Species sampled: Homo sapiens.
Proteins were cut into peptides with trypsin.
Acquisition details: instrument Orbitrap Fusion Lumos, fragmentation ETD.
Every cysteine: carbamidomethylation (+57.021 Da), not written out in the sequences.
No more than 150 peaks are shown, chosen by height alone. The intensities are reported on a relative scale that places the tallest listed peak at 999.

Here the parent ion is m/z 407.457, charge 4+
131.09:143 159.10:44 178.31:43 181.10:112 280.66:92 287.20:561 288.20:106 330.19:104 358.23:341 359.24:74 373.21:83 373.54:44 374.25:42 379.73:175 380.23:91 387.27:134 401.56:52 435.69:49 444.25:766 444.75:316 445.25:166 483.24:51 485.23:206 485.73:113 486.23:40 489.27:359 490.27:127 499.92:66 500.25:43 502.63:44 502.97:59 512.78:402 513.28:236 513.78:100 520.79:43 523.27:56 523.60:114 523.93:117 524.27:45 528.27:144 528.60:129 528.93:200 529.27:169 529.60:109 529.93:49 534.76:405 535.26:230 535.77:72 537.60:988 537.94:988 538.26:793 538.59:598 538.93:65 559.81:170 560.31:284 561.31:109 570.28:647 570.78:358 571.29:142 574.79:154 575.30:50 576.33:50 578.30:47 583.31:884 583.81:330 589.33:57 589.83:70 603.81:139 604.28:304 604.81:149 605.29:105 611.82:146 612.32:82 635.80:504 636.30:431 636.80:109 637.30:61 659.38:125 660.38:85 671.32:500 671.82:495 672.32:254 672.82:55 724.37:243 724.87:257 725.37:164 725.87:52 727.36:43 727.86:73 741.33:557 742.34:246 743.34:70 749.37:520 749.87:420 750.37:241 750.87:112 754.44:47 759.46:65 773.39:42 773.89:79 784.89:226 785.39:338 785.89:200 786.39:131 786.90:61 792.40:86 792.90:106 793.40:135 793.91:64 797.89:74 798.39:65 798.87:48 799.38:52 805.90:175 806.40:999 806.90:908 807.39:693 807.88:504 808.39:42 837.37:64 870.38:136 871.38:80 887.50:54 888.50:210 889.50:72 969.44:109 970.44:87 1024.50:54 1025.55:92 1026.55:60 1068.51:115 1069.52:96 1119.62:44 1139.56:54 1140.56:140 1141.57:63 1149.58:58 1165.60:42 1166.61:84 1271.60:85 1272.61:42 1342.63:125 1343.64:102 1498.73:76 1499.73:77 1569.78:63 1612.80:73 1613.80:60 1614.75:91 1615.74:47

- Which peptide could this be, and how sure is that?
  YNPPDHEVVAMARK
P(correct): 99%
Not ruled out: none in contention

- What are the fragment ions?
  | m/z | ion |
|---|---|
| 374.25 | y3 |
| 576.33 | y5 |
| 131.09 | z1 |
| 287.20 | z2 |
| 358.23 | z3 |
| 560.31 | z5 |
| 280.66 | z5++ |
| 659.38 | z6 |
| 330.19 | z6++ |
| 379.73 | z7++ |
| 887.50 | z8 |
| 444.25 | z8++ |
| 512.78 | z9++ |
| 724.37 | z13++ |
| 483.24 | z13+++ |
| 181.10 | c1 |
| 604.28 | c5 |
| 741.33 | c6 |
| 870.38 | c7 |
| 435.69 | c7++ |
| 969.44 | c8 |
| 485.23 | c8++ |
| 1068.51 | c9 |
| 1139.56 | c10 |
| 570.28 | c10++ |
| 635.80 | c11++ |
| 671.32 | c12++ |
| 749.37 | c13++ |
| 499.92 | c13+++ |
| 660.38 | z6+H |
| 759.46 | z7+H |
| 888.50 | z8+H |
| 1025.55 | z9+H |
| 288.20 | z2 13C |
| 359.24 | z3 13C |
| 380.23 | z7++ 13C |
| 444.75 | z8++ 13C |
| 445.25 | z8++ 13C2 |
| 485.73 | c8++ 13C |
| 486.23 | c8++ 13C2 |
| 500.25 | c13+++ 13C |
| 513.28 | z9++ 13C |
| 513.78 | z9++ 13C2 |
| 561.31 | z5 13C |
| 570.78 | c10++ 13C |
| 571.29 | c10++ 13C2 |
| 605.29 | c5 13C |
| 636.30 | c11++ 13C |
| 636.80 | c11++ 13C2 |
| 637.30 | c11++ 13C3 |
| 671.82 | c12++ 13C |
| 672.32 | c12++ 13C2 |
| 672.82 | c12++ 13C3 |
| 724.87 | z13++ 13C |
| 725.37 | z13++ 13C2 |
| 725.87 | z13++ 13C3 |
| 742.34 | c6 13C |
| 743.34 | c6 13C2 |
| 749.87 | c13++ 13C |
| 750.37 | c13++ 13C2 |
| 750.87 | c13++ 13C3 |
| 871.38 | c7 13C |
| 889.50 | z8+H 13C |
| 970.44 | c8 13C |
| 1069.52 | c9 13C |

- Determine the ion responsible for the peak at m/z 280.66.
  Ion z5++ is the peak at m/z 280.66: the last 5 residues (AMARK), charge 2+.

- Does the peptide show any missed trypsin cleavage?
  The enzyme failed to cut after R13, giving a count of 1.